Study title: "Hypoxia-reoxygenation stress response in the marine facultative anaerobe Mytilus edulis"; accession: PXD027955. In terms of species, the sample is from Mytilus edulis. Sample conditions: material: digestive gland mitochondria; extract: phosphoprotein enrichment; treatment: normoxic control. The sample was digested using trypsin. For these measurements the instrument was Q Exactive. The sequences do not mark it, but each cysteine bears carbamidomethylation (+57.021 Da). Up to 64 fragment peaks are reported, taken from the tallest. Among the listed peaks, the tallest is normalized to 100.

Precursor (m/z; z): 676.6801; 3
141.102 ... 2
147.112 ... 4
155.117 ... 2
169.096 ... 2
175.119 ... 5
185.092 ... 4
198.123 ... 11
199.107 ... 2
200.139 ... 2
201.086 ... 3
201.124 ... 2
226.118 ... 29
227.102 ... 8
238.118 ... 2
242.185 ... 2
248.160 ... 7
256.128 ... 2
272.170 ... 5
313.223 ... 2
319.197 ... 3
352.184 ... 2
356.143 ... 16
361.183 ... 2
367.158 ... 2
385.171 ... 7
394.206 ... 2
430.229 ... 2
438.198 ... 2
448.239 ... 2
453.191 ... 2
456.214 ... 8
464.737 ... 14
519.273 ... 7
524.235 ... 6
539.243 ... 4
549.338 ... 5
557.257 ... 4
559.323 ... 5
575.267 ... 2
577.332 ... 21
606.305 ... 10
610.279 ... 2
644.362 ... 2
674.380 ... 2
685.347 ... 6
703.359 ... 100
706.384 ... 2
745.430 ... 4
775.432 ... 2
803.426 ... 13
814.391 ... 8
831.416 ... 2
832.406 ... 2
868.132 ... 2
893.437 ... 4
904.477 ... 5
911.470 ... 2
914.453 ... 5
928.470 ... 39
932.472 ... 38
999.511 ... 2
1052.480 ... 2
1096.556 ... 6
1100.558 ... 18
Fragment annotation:
147.112 y1
248.160 y2
319.197 y3
448.239 y4
519.273 y5
606.305 y6
703.359 y7
352.184 y7²⁺
831.416 y8
928.470 y9
464.737 y9²⁺
999.511 y10
1096.556 y11
242.185 b2
577.332 b5
674.380 b6
803.426 b7
932.472 b8
1100.558 b10
430.229 y4-H2O
685.347 y7-H2O
814.391 y8-NH3
559.323 b5-H2O
914.453 b8-H2O
549.338 a5
775.432 a7
904.477 a8
141.102 AP-CO internal
169.096 AP internal
185.092 PS internal
198.123 PQ-CO internal
199.107 PE-CO internal
201.086 AE internal
226.118 PQ internal
227.102 PE internal
238.118 PSA-H2O internal
256.128 PSA internal
356.143 PEE internal
385.171 PSAE internal
394.206 PAPQ internal
524.235 PEEPA internal
557.257 PSAEAT internal
610.279 PQPSAE internal
Peptide: KLTYAPEEPAPQPSAEATK (99%)
Modified residues: none; Share of listed intensity explained: 88%; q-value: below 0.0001